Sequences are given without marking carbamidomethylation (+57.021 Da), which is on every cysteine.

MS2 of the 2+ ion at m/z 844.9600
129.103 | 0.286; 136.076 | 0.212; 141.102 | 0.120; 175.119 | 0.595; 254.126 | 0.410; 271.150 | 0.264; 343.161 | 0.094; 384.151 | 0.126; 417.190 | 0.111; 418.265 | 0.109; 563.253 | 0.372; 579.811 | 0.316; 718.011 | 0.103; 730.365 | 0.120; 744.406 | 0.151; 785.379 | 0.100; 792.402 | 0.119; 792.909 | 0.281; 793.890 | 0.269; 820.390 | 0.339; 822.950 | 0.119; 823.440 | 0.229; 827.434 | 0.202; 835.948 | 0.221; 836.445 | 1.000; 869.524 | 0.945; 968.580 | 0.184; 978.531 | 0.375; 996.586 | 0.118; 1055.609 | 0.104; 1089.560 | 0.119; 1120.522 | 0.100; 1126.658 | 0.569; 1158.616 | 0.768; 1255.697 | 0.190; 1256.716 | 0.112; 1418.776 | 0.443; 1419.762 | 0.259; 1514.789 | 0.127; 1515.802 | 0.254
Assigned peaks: no ion series assigned
Proposed peptides: not identified
Precursor neutral mass: 1687.905 Da

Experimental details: Enzymatic digestion was performed using trypsin. The fragmentation method was HCD, and the measurements were made on Q Exactive HF.